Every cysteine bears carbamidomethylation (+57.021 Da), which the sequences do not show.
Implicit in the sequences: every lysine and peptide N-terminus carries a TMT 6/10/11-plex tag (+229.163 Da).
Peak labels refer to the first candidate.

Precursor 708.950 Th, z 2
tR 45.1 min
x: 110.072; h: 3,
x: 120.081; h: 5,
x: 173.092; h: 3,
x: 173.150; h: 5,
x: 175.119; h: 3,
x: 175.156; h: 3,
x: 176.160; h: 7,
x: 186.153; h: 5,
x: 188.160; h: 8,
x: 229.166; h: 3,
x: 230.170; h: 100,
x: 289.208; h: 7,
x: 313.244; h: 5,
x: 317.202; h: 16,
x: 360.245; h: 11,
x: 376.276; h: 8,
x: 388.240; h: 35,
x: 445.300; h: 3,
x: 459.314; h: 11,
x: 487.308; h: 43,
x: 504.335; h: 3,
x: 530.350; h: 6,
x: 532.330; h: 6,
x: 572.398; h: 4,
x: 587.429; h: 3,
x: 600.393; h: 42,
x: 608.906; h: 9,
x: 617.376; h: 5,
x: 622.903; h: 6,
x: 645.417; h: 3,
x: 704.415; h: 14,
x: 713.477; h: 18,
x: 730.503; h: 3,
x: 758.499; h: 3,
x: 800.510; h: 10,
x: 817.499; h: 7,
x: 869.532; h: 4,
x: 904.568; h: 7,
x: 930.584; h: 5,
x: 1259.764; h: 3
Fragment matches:
173.092: y2
530.350: y3
617.376: y4
704.415: y5
817.499: y6
930.584: y7
317.202: b1
388.240: b2
487.308: b3
600.393: b4
713.477: b5
800.510: b6
622.903: b8²⁺
869.532: b7-H2O
289.208: a1
360.245: a2
459.314: a3
572.398: a4
445.300: internal SK
532.330: internal SSK
645.417: internal ISSK
230.170: tag ion
Best match: SAVLISSKPG (99%)
Mods: only the fixed ones
Molecular formula: C58[13C]8H115N13[15N]2O18
Theoretical neutral mass: 1415.8754 Da
Cleavages seen: 8 of 9
Source protein: Trifunctional enzyme subunit alpha, mitochondrial (Hadha, Q8BMS1)
Protein positions: 87-96
Organism: Mus musculus
Termini: one end was not made by the enzyme
Order not fixed by the main ion series: P9-G10

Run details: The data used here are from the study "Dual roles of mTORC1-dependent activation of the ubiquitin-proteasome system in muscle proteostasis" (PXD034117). Sample source (organism): Mus musculus. Sample conditions: material: skeletal muscle. Protein digestion was performed with trypsin. Tandem mass spectra were obtained on Q Exactive HF.